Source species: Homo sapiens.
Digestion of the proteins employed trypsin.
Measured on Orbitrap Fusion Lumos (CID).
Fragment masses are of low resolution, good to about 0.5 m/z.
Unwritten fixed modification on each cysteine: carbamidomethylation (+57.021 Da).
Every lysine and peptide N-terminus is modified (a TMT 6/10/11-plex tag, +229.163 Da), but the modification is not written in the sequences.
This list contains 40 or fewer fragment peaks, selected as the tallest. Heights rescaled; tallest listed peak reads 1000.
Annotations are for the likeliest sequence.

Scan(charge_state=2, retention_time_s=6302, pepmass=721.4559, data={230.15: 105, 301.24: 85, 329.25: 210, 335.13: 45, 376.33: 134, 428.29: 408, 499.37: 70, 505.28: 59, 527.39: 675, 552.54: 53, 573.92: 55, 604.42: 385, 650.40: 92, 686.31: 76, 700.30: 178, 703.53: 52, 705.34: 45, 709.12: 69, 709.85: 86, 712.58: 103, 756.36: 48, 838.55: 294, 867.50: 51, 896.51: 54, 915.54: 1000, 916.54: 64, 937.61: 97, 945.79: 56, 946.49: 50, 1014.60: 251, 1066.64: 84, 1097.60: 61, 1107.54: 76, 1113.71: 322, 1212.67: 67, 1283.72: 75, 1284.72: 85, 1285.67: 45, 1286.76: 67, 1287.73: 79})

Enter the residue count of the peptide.
Residue count: 9.

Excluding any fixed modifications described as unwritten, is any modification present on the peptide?
No, nothing to report.

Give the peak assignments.
y6 = 915.54; b3 = 527.39; b2 = 428.29; y3 = 604.42; y8 = 1113.71; b6 = 838.55; y7 = 1014.60; b1 = 329.25; y1 = 376.33; p-H2O^2+ = 712.58; b7 = 937.61; a1 = 301.24; b8 = 1066.64; a3 = 499.37; y6 isotope = 916.54; y2 = 505.28

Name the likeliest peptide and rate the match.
{"VVVPVDVEK": 0.99}

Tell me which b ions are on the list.
b1, b2, b3, b6, b7 and b8.